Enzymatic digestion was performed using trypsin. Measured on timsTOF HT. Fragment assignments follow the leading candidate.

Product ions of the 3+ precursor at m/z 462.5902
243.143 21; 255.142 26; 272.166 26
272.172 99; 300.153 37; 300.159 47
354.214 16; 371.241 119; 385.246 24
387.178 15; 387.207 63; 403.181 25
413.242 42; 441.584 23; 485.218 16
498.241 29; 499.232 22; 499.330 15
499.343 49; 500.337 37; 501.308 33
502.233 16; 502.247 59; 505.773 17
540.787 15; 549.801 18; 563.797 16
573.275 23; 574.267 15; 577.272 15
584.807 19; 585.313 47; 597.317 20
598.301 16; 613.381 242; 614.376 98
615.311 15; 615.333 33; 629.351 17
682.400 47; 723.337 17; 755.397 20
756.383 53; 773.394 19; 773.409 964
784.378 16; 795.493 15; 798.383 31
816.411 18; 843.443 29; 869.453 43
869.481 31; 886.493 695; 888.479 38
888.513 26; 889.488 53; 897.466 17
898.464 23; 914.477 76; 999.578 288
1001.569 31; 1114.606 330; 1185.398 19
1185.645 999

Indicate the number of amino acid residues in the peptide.
12 residues in total.

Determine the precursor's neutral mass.
1384.749 Da. Working: subtract the proton mass 1.00728 from the m/z, then multiply by 3.

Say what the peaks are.
y10 at 1185.645, y6 at 773.409, y7 at 886.493, b10 at 1114.606, y8 at 999.578, y5 at 613.381, y3 at 371.241, y2 at 272.172, y6 2+ at 387.207, internal C[+57.0215]NKV at 502.247, y6-NH3 at 756.383, internal IADI at 413.242, internal IAD at 300.153, b11-H2O 2+ at 597.317, b7 at 773.394, y10-NH3 2+ at 584.807, y3-NH3 at 354.214, internal DILC[+57.0215] at 502.233

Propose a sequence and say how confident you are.
#1 SIADILC[+57.0215]NKVPR: confident